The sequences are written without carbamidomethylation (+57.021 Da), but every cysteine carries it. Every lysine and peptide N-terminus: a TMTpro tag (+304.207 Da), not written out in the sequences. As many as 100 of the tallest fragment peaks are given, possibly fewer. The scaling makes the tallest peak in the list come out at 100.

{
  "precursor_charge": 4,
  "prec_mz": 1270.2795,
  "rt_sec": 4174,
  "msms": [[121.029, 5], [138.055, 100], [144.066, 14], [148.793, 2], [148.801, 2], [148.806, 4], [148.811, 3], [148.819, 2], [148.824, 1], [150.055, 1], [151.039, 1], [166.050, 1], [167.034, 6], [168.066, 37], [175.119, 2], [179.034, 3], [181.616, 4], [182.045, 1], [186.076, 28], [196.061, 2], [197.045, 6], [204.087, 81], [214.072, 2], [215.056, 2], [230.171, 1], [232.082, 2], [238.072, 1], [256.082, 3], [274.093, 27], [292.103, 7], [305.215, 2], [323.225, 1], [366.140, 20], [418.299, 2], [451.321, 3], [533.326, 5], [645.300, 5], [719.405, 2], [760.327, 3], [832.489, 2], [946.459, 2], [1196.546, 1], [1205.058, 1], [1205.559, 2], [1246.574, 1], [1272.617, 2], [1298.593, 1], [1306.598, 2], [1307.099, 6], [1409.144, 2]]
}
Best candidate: LDWLGNCSGLNDDSYGYR carrying about 2669 Da of N-glycan of unsettled composition, 0.90
Precursor neutral mass: 5077.089 Da
Marked peaks: 138.055 is HexNAc fragment | 144.066 is HexNAc fragment | 168.066 is HexNAc-2H2O | 175.119 is y1 | 186.076 is HexNAc-H2O | 204.087 is HexNAc | 274.093 is NeuAc-H2O | 292.103 is NeuAc | 305.215 is whole tag | 366.140 is HexHexNAc | 418.299 is b1 | 533.326 is b2 | 645.300 is y5 | 719.405 is b3 | 760.327 is y6 | 832.489 is b4 | 1205.058 is Y0++ | 1205.559 is Y0++ isotope | 1306.598 is Y1++

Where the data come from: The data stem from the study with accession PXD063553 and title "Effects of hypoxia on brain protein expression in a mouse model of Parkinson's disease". The origin of the sample is Mus musculus. The study tests whether chronic continuous hypoxia (11% oxygen) prevents neurodegeneration in a mouse Parkinson's disease model made by intrastriatal injection of alpha-synuclein preformed fibrils, with alpha-synuclein monomer as the control. Substantia nigra proteomes and phosphoproteomes from four groups (monomer or fibril injection, each under normoxia or hypoxia) were quantified by TMTpro multiplexing. Substantia nigra lysed in urea/SDS EPPS buffer, reduced, alkylated, SP3 cleanup, Lys-C/trypsin digestion, TMTpro labelling and pooling; Fe-NTA phosphopeptide enrichment, flow-through for total proteome with basic reversed-phase fractionation; Orbitrap Fusion Lumos/Eclipse LC-MS/MS. Recorded for this sample: strain: C57BL/6J; material: substantia nigra; extract: phosphopeptide enrichment (Fe-NTA); method: TMTpro multiplex, Orbitrap LC-MS/MS; mixed conditions: alpha-synuclein monomer or preformed fibril injection, normoxia (21% oxygen) or hypoxia (11% oxygen). The proteins had been digested by trypsin. Ions fragmented via HCD.